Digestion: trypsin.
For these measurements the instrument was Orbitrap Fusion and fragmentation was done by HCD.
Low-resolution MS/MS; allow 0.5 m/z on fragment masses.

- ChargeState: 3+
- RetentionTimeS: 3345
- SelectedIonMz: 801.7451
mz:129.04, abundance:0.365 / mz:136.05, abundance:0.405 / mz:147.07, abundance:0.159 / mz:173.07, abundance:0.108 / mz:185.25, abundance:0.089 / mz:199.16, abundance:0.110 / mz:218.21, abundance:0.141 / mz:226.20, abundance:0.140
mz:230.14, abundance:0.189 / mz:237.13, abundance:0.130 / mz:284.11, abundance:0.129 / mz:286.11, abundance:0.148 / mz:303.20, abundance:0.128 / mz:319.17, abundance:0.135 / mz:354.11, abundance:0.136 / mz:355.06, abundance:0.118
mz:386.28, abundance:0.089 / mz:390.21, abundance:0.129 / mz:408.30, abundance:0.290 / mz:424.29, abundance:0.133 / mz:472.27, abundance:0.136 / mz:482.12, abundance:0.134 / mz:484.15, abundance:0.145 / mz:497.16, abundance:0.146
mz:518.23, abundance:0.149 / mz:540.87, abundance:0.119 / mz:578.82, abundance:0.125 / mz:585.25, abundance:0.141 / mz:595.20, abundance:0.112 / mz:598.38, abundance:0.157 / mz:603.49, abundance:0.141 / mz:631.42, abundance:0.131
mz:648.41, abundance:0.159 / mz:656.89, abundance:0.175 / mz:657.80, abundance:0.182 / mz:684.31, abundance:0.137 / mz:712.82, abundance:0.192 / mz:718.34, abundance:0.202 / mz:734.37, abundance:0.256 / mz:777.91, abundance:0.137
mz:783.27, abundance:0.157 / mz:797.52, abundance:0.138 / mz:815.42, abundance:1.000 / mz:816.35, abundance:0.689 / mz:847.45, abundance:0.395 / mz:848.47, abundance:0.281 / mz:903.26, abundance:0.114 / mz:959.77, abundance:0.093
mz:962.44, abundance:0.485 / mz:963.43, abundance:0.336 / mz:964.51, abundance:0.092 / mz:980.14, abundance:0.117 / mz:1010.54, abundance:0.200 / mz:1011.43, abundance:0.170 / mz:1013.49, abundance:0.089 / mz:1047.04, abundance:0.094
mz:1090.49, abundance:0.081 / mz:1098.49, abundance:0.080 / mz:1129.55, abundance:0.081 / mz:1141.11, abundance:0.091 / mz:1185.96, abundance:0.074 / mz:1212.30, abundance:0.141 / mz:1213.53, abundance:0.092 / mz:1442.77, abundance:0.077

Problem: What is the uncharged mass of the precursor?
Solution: Subtract 1.00728 from the m/z and multiply the result by 3: 2402.213 Da.

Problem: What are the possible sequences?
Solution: KPQGPPEIYSDTQFPSLQATAK [high, 99%]

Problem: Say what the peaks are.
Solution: y1-H2O = 129.04; immonium Y = 136.05; y1 = 147.07; y2 = 218.21; b2 = 226.20; b6++ = 303.20; y3 = 319.17; b3 = 354.11; y4 = 390.21; y8++ = 408.30; b8++ = 424.29; y5 = 518.23; y6 = 631.42; b12-H2O++ = 648.41; b12++ = 657.80; b13-NH3++ or b13-H2O++ = 712.82; y7 = 718.34; b7 = 734.37; y8 = 815.42; b8 = 847.45; y9 = 962.44; y9 isotope = 963.43; b9 = 1010.54; y10 = 1090.49

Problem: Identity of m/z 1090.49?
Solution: The peak at m/z 1090.49 belongs to y10, i.e. the last 10 residues (QFPSLQATAK), charge 1+.

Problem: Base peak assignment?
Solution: m/z 815.42 is y8: the last 8 residues (PSLQATAK), charge 1+.

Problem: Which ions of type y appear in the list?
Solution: y1, y2, y3, y4, y5, y6, y7, y8, y9 and y10.